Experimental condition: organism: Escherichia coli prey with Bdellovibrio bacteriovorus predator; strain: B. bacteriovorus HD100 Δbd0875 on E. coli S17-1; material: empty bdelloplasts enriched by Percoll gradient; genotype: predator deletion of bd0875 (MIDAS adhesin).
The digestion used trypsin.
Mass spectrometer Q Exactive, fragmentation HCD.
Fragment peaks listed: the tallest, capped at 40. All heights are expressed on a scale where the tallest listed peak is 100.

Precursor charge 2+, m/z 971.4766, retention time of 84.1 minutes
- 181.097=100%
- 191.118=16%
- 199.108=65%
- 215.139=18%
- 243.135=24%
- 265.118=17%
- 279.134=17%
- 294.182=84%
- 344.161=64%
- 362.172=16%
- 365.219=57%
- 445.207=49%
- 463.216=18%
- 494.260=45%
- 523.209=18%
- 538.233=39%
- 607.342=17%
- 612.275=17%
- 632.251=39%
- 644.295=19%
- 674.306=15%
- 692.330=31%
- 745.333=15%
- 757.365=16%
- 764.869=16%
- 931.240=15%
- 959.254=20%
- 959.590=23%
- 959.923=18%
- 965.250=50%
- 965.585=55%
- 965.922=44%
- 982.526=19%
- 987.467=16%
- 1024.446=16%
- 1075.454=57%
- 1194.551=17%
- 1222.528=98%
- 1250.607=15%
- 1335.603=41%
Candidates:
1) (+26.02)-ATYTQTHMDFIIEAFK	very likely
Modifications: an acetaldehyde adduct on the N-terminus
Monoisotopic mass: 1940.9342 Da
Precursor error: +2.3 ppm
Stretches of unproven order: A1-T2, Q5-T6, H7-M8, F15-K16
Ion assignments: b2-H2O = 181.097; b2 = 199.108; int. IE-CO = 215.139; int. IE = 243.135; int. TY = 265.118; y2 = 294.182; b3-H2O = 344.161; b3 = 362.172; y3 = 365.219; b4-H2O = 445.207; b4 = 463.216; y4 = 494.260; b9++ = 538.233; y5 = 607.342; b6-H2O = 674.306; b6 = 692.330; y8 = 982.526; b9 = 1075.454; b10 = 1222.528; y10 = 1250.607; b11 = 1335.603